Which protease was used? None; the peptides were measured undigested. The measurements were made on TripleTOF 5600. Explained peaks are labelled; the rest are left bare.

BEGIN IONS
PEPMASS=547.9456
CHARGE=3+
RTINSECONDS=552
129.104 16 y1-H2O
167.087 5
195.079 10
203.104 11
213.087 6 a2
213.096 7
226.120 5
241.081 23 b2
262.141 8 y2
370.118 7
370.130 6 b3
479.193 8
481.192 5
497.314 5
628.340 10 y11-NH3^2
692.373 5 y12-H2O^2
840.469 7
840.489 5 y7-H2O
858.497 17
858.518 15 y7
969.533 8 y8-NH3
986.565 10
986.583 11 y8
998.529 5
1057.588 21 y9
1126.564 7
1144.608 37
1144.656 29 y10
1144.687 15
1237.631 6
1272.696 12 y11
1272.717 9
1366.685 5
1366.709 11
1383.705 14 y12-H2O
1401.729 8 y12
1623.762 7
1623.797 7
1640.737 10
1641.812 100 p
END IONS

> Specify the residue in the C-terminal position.
Lysine, i.e. K.

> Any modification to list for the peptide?
Yes, it carries cyclisation to pyroglutamate on the N-terminus.

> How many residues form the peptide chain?
The peptide has 14 residues.

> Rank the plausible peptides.
[Gln->pyro-Glu]-QEEQSAQAQRLKDK [0.90]

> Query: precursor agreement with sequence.
The calculated m/z equals 547.9445; accordingly, the error equals +1.9 ppm.

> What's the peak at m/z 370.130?
At m/z 370.130: b3, corresponding to the first 3 residues (QEE), charge 1+.